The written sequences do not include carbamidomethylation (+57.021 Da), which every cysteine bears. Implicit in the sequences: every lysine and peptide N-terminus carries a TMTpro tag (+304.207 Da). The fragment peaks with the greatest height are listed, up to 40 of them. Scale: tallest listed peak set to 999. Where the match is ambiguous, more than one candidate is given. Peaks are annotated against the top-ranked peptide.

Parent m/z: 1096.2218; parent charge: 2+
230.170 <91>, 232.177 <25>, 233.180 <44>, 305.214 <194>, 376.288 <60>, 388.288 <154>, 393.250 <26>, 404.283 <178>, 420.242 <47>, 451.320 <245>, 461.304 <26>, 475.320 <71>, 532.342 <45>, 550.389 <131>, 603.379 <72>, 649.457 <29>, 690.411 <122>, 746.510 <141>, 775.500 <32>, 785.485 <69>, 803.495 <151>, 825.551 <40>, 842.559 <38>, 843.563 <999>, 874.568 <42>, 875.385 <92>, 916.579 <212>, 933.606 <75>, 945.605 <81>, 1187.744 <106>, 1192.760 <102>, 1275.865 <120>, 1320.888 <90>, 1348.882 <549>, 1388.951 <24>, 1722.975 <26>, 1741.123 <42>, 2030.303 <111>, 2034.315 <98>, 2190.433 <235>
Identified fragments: {"451.32": "y1 +K", "550.39": "y2 +V", "649.46": "y3 +V", "746.51": "y4 +P", "843.56": "y5 +P", "1275.87": "y6 +K", "1388.95": "y7 +L", "404.28": "b1 +V", "475.32": "b2 +A", "532.34": "b3 +G", "603.38": "b4 +A", "690.41": "b5 +S", "803.50": "b6 +L", "916.58": "b7 +L", "1348.88": "b8 +K", "1741.12": "b12", "785.49": "b6-18", "376.29": "a1", "775.50": "a6", "1320.89": "a8", "393.25": "internal PPVV", "305.21": "tag ion"}
Candidates: {"VAGASLLKPPVVK": 0.99}
Intensity explained: 72%
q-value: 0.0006
Protein match: Myosin-binding protein C, cardiac-type (MYBPC3, Q14896)
Location: 178-190
Species: Homo sapiens
Stretches of unproven order: none

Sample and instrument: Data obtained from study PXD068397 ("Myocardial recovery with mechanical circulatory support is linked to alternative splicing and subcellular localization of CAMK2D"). The material is from Homo sapiens. The digest was prepared with trypsin. Instrument | Q Exactive HF-X. Multiply charged fragments may be listed at their singly charged m/z, since the data were charge-deconvoluted.